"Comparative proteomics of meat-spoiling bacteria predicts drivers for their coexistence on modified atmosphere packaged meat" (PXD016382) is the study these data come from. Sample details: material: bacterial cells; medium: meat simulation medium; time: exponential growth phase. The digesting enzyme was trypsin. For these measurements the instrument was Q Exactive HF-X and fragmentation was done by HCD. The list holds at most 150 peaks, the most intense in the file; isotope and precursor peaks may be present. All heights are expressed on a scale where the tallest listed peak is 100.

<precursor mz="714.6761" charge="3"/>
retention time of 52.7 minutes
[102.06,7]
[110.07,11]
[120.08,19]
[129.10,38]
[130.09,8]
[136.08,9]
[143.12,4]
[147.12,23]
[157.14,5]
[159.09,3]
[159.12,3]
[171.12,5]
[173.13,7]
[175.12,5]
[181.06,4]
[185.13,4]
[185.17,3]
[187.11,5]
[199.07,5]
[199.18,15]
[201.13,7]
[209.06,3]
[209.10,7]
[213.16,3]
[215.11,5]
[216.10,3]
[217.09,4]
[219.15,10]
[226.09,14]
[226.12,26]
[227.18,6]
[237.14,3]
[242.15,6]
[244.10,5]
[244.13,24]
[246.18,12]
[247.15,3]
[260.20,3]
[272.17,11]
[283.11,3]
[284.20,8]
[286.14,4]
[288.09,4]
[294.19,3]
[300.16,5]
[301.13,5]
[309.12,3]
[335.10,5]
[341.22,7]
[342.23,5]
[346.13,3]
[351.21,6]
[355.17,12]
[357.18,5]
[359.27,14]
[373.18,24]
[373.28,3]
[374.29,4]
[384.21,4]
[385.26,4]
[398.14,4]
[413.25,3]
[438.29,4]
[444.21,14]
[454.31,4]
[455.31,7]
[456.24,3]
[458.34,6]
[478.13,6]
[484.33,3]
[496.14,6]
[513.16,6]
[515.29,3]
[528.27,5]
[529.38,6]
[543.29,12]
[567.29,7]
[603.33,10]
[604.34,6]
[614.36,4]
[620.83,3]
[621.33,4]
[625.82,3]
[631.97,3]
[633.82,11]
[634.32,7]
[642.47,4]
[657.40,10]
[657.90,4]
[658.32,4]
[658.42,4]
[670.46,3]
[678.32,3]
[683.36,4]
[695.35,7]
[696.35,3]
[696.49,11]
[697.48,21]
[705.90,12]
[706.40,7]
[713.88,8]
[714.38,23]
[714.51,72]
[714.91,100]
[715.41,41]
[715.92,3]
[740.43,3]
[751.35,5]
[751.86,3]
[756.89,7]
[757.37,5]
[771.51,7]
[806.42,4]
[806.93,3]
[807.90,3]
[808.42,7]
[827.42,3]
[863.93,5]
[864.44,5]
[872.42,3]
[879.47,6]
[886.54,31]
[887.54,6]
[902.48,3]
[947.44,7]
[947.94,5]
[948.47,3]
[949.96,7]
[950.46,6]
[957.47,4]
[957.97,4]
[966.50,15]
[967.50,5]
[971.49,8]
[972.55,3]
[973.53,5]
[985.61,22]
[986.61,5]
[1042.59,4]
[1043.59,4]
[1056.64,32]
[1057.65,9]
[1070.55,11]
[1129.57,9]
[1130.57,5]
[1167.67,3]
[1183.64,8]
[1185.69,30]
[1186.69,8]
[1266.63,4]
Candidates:
1. ENGDDVFVH(ox)FSAIQSEGFK [tentative, 50%]
Explained peaks: 129.10 y1-H2O; 147.12 y1; 120.08 immonium F; 966.50 y9; 226.09 b2-H2O; 633.82 y11++; 272.17 internal-SAI; 110.07 immonium H; 130.09 y1-NH3; 567.29 y5; 102.06 a1; 756.89 y13++; 808.42 y7; 949.96 y17++; 634.32 y11++ 13C; 695.35 y6; 513.16 b5-H2O; 950.46 y17++ 13C; 879.47 y8; 351.21 y3; 967.50 y9 13C; 863.93 y15++; 244.10 b2; 864.44 y15++ 13C; 1266.63 y11; 806.42 y14++; 288.09 internal-GDD; 398.14 b4-H2O; 683.36 y12++; 696.35 y6 13C; 678.32 y6-NH3; 283.11 b3-H2O; 806.93 y14++ 13C; 294.19 y2; 216.10 a2